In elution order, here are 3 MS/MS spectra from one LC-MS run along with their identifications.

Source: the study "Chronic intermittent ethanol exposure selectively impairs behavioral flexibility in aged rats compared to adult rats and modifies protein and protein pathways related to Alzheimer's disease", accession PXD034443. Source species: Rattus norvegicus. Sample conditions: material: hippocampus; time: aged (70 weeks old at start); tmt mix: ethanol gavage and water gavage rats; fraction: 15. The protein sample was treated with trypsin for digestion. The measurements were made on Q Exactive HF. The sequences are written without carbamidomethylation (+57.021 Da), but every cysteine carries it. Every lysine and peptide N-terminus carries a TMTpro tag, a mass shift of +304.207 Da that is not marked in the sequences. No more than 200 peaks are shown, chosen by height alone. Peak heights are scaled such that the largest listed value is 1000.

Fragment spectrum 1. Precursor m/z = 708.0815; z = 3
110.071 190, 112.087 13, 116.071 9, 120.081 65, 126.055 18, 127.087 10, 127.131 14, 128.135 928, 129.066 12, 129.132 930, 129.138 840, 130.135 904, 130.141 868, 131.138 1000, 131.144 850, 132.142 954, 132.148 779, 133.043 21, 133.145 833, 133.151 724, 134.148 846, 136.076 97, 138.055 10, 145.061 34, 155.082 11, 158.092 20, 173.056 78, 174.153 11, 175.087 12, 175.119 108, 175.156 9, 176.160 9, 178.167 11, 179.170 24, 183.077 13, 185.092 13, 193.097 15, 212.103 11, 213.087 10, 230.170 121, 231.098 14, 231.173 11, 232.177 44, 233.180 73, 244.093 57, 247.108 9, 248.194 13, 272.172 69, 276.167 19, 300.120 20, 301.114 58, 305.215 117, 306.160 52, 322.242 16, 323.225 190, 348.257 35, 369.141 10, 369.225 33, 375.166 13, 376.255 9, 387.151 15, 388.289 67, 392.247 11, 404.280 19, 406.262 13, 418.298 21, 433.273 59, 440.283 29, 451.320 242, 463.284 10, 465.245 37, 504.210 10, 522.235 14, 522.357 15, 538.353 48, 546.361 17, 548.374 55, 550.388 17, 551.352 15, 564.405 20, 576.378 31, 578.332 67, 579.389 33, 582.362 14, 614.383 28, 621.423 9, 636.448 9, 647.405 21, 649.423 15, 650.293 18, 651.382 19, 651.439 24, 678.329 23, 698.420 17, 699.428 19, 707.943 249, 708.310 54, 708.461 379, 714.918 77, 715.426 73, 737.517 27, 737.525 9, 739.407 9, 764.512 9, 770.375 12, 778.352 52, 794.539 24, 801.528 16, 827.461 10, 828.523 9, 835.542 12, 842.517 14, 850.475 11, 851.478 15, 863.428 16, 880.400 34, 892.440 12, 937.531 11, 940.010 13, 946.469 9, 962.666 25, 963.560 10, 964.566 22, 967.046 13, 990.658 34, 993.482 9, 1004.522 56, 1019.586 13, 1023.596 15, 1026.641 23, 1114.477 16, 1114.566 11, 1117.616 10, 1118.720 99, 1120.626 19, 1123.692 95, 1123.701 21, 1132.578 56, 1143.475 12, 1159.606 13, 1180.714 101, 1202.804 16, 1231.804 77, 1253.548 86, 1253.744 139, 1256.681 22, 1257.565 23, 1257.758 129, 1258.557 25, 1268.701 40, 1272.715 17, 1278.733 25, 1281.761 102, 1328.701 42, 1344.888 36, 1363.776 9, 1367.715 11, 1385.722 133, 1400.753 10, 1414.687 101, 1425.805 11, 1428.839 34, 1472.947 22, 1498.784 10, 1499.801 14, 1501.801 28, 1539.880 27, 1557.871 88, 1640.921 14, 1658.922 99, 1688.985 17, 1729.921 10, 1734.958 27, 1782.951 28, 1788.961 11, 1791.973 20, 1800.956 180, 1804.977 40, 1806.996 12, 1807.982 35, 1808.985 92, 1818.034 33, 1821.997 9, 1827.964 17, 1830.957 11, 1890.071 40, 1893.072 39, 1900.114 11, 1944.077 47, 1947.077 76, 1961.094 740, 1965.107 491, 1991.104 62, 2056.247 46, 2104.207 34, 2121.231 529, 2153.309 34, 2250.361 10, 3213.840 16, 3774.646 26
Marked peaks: y(1) = 175.12, y(2) = 306.16, y(4) = 522.24, y(5) = 650.29, y(6) = 778.35, y(8) = 1004.52, y(9) = 1132.58, y(11) = 1328.70, y(12) = 1385.72, b(1) = 737.52, b(2) = 794.54, b(4) = 990.66, b(5) = 1118.72, b(6) = 1231.80, b(7) = 1344.89, b(8) = 1472.95, y(1)-NH3 = 158.09, y(9)-H2O = 1114.57, y(12)-H2O = 1367.72, b(5)-NH3++ = 551.35, a(4) = 962.67, imm(R-NH3) = 112.09, whole tag = 305.22, tag reporter = 127.13, tag reporter = 128.14, tag reporter = 129.13, tag reporter = 129.14, tag reporter = 130.14, tag reporter = 130.14, tag reporter = 131.14, tag reporter = 131.14, tag reporter = 132.14, tag reporter = 132.15, tag reporter = 133.15, tag reporter = 133.15, tag reporter = 134.15
Rank 1: KGPVQLIQQSEMR, highly likely
PTMs: only the fixed ones
Formula: C80[13C]14H162N22[15N]4O26S

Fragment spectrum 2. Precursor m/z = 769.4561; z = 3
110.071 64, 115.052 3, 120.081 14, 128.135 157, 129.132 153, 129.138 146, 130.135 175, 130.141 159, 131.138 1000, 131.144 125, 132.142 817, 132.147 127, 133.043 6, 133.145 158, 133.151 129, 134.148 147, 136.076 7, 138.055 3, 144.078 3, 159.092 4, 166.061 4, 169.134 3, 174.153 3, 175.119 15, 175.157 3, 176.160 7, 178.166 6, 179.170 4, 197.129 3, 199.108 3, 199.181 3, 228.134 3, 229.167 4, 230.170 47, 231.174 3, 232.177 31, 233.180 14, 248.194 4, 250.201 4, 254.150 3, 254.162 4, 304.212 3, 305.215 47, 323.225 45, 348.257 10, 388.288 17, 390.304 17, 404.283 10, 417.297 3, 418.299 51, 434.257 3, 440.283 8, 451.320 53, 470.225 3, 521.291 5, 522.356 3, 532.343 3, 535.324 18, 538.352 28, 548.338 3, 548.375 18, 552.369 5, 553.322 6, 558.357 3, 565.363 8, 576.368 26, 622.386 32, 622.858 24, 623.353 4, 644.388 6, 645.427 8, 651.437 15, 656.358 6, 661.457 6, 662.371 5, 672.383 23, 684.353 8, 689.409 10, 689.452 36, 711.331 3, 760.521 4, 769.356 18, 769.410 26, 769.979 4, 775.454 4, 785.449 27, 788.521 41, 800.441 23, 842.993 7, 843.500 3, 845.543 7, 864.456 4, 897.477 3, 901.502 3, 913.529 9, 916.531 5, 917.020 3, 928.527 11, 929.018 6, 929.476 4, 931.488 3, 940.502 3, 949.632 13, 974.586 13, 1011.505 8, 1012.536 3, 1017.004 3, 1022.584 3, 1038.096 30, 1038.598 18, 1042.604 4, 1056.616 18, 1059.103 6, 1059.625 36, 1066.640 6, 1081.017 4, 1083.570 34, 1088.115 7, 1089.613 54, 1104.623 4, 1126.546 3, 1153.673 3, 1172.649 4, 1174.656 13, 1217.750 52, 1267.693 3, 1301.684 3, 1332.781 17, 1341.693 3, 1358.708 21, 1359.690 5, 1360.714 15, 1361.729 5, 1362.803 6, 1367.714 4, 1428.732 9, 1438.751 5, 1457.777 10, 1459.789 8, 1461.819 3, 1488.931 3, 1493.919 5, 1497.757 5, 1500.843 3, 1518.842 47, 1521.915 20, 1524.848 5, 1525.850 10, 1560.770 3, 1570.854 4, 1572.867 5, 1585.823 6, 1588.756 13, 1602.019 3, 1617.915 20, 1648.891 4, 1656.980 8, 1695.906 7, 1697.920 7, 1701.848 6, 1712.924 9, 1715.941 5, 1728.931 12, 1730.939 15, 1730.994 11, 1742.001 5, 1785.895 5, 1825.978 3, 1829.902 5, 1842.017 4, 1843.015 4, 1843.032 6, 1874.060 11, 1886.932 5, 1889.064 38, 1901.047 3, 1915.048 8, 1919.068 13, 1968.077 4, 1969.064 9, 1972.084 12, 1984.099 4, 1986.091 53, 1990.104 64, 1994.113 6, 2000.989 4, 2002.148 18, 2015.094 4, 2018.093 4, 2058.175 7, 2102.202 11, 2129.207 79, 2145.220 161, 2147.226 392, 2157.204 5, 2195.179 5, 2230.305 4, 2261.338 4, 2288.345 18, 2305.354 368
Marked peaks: y(1) = 451.32, y(2) = 565.36, y(3) = 622.39, y(4) = 785.45, y(5) = 1217.75, y(6) = 1332.78, y(7) = 1461.82, y(8) = 1518.84, y(9) = 1617.92, y(10) = 1730.99, y(11)++ = 916.53, y(12) = 1889.06, b(1) = 418.30, b(3) = 576.37, b(4) = 689.45, b(5) = 788.52, b(6) = 845.54, b(7) = 974.59, b(8) = 1089.61, b(9) = 1521.92, b(10)++ = 842.99, b(11) = 1742.00, b(12)++ = 928.53, y(2)-NH3 = 548.34, y(8)-H2O = 1500.84, b(3)-H2O = 558.36, a(1) = 390.30, a(3) = 548.38, a(4) = 661.46, a(5) = 760.52, a(9) = 1493.92, imm(Y) = 136.08, whole tag = 305.22, tag reporter = 128.14, tag reporter = 129.13, tag reporter = 129.14, tag reporter = 130.14, tag reporter = 130.14, tag reporter = 131.14, tag reporter = 131.14, tag reporter = 132.14, tag reporter = 132.15, tag reporter = 133.15, tag reporter = 133.15, tag reporter = 134.15, b(10)++ isotope = 843.50
Rank 1: LGTLVGEDKYGNK, almost certain
PTMs: only the fixed ones
Formula: C85[13C]21H175N19[15N]6O30

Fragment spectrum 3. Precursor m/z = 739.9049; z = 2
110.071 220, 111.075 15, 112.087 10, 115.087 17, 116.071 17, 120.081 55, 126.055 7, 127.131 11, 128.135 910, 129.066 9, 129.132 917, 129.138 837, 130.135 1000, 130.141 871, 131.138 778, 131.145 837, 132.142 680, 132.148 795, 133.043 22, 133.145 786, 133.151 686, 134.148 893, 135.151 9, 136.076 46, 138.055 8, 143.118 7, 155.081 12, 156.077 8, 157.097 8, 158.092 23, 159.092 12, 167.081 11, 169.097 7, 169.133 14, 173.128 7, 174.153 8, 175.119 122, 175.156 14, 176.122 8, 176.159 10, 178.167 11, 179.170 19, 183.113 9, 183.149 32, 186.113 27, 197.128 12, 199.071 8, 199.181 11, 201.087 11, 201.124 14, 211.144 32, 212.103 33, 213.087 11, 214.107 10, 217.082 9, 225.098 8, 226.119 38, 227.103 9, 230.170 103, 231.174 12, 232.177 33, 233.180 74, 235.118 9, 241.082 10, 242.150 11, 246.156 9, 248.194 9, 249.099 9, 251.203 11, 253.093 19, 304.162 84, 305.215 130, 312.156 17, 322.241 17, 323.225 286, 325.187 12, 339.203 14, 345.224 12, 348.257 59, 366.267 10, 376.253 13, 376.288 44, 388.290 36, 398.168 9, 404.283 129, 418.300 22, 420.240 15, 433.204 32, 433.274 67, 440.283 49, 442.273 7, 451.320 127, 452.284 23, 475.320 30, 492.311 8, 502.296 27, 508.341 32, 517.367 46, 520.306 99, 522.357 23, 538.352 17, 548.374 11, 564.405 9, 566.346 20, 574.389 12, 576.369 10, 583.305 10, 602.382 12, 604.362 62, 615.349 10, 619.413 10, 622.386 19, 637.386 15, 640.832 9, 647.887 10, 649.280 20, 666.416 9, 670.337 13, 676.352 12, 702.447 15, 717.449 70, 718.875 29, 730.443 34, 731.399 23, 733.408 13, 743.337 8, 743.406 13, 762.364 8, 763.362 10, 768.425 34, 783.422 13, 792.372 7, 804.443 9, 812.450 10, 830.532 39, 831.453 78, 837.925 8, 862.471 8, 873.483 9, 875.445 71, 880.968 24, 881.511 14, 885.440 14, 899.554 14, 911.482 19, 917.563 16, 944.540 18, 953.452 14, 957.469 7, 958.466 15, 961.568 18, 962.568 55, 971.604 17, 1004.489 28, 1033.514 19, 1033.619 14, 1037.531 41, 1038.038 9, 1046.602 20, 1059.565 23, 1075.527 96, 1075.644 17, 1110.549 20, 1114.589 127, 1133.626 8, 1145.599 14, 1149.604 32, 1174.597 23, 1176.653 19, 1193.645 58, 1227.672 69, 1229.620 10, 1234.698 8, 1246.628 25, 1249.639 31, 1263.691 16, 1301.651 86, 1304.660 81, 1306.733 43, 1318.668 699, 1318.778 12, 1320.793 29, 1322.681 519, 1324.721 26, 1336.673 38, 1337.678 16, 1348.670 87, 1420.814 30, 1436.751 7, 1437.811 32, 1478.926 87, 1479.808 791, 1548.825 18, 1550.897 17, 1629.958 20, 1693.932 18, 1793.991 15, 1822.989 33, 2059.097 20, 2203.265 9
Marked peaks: y(1) = 175.12, y(2) = 304.16, y(3) = 433.20, y(5) = 649.28, y(6) = 762.36, y(7) = 875.45, y(8) = 1004.49, y(9) = 1075.53, b(1) = 404.28, b(2) = 475.32, b(3) = 604.36, b(4) = 717.45, b(5) = 830.53, b(6) = 917.56, b(7) = 1046.60, y(1)-NH3 = 158.09, b(6)-H2O = 899.55, a(1) = 376.29, a(3) = 576.37, prec-NH3++ = 731.40, imm(R-NH3) = 112.09, whole tag = 305.22, tag reporter = 127.13, tag reporter = 128.14, tag reporter = 129.13, tag reporter = 129.14, tag reporter = 130.14, tag reporter = 130.14, tag reporter = 131.14, tag reporter = 131.15, tag reporter = 132.14, tag reporter = 132.15, tag reporter = 133.15, tag reporter = 133.15, tag reporter = 134.15, tag reporter = 135.15, y(1) isotope = 176.12
Rank 1: VAELLSEEER, highly likely
PTMs: only the fixed ones
Formula: C57[13C]7H108N14[15N]2O23